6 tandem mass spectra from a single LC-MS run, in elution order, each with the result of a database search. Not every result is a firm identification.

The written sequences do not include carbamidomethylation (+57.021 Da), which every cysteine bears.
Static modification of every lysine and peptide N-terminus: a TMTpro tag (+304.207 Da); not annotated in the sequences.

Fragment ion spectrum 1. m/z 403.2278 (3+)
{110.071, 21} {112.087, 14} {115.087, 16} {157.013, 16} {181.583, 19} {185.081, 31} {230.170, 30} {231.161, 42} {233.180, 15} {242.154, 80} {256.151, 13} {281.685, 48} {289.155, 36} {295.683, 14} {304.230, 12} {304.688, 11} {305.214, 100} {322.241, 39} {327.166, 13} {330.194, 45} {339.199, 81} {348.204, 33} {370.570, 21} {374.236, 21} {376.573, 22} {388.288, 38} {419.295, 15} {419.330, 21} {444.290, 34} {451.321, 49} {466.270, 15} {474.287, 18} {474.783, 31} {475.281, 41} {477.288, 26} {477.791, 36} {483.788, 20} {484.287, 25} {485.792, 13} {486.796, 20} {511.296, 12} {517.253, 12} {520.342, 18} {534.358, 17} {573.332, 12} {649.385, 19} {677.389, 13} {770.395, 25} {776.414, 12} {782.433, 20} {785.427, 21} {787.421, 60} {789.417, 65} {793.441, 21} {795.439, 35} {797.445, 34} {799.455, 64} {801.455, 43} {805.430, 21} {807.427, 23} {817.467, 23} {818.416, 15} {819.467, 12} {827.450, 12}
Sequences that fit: not identified

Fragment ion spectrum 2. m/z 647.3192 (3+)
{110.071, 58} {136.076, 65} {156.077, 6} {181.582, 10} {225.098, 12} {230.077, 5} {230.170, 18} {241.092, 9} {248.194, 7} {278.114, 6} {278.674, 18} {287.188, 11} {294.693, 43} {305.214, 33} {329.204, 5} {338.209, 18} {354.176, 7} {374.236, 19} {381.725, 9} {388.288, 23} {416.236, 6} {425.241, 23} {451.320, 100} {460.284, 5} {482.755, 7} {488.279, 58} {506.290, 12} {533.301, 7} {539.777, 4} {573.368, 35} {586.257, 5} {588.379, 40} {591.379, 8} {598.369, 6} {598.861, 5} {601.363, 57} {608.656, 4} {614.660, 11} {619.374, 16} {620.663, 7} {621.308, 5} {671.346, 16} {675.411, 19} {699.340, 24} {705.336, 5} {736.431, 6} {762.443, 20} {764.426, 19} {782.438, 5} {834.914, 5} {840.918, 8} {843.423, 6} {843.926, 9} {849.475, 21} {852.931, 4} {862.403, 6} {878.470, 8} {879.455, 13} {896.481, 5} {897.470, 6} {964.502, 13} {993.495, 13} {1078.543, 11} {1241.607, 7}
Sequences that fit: not identified

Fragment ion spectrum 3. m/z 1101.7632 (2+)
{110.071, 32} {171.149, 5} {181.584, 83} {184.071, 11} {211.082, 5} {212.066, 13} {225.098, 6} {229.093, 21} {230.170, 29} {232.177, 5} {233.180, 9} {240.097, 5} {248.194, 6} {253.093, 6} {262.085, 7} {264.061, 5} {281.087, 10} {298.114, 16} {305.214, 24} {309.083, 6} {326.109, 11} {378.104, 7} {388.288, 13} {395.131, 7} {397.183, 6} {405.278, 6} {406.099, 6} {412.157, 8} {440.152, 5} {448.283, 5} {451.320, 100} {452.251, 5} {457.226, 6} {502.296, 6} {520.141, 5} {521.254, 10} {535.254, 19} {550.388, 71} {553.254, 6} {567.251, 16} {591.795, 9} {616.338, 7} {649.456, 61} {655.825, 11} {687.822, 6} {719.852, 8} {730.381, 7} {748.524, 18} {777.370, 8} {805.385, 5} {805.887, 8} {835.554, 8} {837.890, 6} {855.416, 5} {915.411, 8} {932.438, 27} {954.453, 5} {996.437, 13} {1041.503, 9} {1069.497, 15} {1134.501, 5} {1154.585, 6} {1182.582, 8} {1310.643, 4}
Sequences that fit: no peptide assigned

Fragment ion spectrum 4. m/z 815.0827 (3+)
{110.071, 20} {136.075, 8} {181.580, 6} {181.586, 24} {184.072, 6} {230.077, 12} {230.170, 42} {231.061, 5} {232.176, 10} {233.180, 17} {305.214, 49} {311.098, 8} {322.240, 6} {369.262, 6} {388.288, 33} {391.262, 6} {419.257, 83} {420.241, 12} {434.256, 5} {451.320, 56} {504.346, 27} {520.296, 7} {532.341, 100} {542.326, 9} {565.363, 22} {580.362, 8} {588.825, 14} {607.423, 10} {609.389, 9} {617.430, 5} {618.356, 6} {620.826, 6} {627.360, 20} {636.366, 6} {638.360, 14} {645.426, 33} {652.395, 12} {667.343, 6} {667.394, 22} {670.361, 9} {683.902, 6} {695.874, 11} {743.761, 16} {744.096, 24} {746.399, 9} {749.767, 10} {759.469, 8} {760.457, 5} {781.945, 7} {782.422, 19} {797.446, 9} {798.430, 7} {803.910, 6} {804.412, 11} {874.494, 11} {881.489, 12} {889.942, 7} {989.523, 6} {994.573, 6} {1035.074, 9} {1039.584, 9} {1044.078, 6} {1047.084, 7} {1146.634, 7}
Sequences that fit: {"KYS[+79.9663]NS[+79.9663]TIVDSEK": "about even", "KYS[+79.9663]NST[+79.9663]IVDSEK": "less likely"}
These differ only in where the modification sits.
Fragment assignments under the best match:
136.08 Y immonium
305.21 whole tag
369.26 b1(2+)
451.32 y1
542.33 b4-H3PO4(2+)
580.36 y2
667.39 y3
782.42 y4
881.49 y5
994.57 y6
1039.58 a3

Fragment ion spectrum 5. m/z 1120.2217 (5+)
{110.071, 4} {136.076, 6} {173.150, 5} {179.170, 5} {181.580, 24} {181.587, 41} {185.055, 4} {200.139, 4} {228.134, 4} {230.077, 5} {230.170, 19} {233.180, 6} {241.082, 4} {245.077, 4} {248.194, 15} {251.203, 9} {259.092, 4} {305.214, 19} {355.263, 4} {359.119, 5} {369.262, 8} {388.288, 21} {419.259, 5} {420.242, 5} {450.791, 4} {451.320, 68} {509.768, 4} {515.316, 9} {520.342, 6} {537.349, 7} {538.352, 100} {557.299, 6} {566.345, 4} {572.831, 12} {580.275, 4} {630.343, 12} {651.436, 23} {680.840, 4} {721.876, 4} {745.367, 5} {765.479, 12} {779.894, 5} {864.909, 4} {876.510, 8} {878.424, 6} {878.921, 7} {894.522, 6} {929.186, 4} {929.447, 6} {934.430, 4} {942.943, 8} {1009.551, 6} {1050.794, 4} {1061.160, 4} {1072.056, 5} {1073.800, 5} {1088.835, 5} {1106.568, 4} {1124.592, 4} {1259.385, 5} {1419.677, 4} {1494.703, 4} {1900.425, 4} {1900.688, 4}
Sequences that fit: unassigned

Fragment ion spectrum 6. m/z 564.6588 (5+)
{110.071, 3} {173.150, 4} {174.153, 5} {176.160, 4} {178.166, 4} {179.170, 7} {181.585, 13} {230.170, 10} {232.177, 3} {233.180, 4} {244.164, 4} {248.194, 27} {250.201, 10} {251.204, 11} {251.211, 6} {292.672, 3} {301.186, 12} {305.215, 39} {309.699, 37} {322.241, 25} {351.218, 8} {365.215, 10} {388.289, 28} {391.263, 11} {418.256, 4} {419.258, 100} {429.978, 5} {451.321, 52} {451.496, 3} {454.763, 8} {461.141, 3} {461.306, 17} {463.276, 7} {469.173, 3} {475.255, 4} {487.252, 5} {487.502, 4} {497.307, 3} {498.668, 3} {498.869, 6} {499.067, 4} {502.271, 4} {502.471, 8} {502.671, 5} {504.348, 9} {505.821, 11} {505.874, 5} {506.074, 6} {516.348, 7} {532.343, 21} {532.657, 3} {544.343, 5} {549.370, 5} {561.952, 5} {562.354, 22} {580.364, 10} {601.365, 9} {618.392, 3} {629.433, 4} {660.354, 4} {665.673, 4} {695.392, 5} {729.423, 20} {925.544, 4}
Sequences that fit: unknown

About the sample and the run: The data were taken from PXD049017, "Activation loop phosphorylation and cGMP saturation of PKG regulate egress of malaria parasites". Species: Plasmodium falciparum 3D7. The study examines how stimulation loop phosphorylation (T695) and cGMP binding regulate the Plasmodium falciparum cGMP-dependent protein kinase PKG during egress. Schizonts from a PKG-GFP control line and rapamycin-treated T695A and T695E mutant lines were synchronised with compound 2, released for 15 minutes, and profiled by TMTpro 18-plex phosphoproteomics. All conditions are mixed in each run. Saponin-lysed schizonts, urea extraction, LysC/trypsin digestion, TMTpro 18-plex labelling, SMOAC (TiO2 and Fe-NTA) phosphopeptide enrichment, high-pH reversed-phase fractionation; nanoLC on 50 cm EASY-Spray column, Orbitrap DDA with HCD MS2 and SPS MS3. Recorded for this sample: strain: 3D7; material: schizonts; treatment: compound 2 for 2 h then washout for 15 min; extract: phosphopeptides (SMOAC TiO2 and Fe-NTA), high pH reversed-phase fraction; tmt mix: PKG-GFP control, pkg T695A and pkg T695E lines (rapamycin treated), 3 biological x 2 technical replicates; fraction: 4. Protease for the digest: trypsin. Instrument and fragmentation method: Orbitrap Eclipse, HCD.